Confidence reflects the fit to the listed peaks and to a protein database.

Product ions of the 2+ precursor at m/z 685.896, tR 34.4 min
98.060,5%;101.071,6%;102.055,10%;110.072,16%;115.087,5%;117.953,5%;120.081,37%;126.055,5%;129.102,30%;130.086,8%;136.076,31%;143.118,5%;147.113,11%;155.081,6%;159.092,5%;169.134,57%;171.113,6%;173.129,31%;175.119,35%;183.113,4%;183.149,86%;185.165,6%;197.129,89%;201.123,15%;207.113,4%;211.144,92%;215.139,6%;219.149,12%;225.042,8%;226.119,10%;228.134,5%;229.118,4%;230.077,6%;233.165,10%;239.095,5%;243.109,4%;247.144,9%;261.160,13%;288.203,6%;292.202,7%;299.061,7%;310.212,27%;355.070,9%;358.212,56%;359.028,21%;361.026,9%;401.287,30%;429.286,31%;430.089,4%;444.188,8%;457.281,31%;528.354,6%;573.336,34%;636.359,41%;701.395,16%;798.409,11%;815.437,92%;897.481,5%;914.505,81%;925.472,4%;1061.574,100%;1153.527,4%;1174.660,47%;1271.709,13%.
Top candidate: VPLFVNQGDIIR (99%)
PTMs: none
Calculated monoisotopic mass: 1369.7718 Da
Intensity explained: 78%
Cleavages seen: 10 of 11
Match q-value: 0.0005
From protein: Elongation factor P (efp, L7VLG2)
Species: Thermoclostridium stercorarium
Order taken from the database: G8-D9
Peaks accounted for: 175.12 is y1; 288.20 is y2; 401.29 is y3; 573.34 is y5; 701.40 is y6; 815.44 is y7; 914.51 is y8; 1061.57 is y9; 1174.66 is y10; 1271.71 is y11; 636.36 is y11 2+; 197.13 is b2; 310.21 is b3; 457.28 is b4; 798.41 is y7-NH3; 897.48 is y8-NH3; 292.20 is b3-H2O; 169.13 is a2; 429.29 is a4; 183.15 is internal PL-CO; 201.12 is internal DI-CO; 211.14 is internal PL; 219.15 is internal FV-CO; 229.12 is internal DI; 233.17 is internal LF-CO; 243.11 is internal NQ; 247.14 is internal FV; 261.16 is internal LF; 358.21 is internal PLF; 101.07 is imm Q; 120.08 is imm F

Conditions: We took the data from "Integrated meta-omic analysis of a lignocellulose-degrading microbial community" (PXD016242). For digestion, trypsin was used. Instrument: Q Exactive; fragmentation: HCD.